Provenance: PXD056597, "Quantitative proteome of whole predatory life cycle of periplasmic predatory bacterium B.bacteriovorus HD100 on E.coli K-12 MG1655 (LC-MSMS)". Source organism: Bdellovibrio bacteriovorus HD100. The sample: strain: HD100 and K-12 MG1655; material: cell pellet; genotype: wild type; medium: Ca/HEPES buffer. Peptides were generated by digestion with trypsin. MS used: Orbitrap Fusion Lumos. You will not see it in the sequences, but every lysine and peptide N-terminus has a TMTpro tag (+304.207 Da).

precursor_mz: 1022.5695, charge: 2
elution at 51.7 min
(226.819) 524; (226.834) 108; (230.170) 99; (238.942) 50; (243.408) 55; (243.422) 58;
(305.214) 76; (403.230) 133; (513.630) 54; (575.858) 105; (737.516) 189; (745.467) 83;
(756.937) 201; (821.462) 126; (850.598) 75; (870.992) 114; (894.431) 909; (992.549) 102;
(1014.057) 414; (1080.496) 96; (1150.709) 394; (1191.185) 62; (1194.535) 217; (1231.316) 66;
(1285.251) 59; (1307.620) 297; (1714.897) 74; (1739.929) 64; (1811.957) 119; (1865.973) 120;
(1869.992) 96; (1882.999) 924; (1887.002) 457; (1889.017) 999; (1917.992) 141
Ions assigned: [(403.230, "y3 +VER"), (894.431, "y7"), (1080.496, "y9 +AD"), (1194.535, "y10 +N"), (1307.620, "y11 +L"), (737.516, "b1 +K"), (850.598, "b2 +L"), (1150.709, "b5 +NAD"), (756.937, "b8^2+ +YAQ"), (821.462, "b9^2+ +E"), (870.992, "b10^2+ +V"), (1014.057, "p-NH3^2+"), (305.214, "cleaved tag")]
Ranked matches:
1. KLNADYAQEVER (99%)
Mods: only the fixed ones; Precursor mass error: -0.1 ppm; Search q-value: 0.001; Source protein: Chemotaxis protein (Bd0663, Q6MQ24); Protein's organism: Bdellovibrio bacteriovorus; Order taken from the database: A4-D5, Y6-Q8, E11-R12